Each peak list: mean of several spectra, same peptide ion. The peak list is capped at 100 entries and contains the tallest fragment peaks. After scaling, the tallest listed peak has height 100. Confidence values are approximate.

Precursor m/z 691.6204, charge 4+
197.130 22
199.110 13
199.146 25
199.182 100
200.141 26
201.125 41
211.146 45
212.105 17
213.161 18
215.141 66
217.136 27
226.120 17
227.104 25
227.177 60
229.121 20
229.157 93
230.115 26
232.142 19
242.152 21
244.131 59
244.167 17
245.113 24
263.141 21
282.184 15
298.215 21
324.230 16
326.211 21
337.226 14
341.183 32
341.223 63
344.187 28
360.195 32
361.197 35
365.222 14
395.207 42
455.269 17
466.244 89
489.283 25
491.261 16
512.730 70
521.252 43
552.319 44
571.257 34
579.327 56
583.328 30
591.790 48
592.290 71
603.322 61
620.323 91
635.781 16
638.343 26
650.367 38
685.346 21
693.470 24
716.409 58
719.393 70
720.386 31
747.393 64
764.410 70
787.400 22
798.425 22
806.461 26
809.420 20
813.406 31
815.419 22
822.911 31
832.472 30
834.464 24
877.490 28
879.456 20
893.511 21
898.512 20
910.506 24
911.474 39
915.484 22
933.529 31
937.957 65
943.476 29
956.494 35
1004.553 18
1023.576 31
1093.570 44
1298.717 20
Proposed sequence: ILPMVQDILTTSGTSLTDINALAYGR
Est. probability: 0.99
Chemical formula: C121H203N31O40S | Monoisotopic mass: 2762.4524 Da | Residues whose order the peaks leave open: V5-I8, L9-L16, T17-D18, G25-R26
Fragment assignments: 199.182 (a_2) | 227.177 (b_2) | 232.142 (y_2) | 324.230 (b_3) | 395.207 (y_3) | 455.269 (b_4) | 466.244 (y_4) | 571.257 (internal PMVQD) | 579.327 (y_5) | 638.343 (y_12-18^2) | 650.367 (y_6) | 764.410 (y_7) | 877.490 (y_8) | 910.506 (b_8) | 1093.570 (y_10)

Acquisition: The sample was taken from Escherichia coli. Fragmentation: HCD.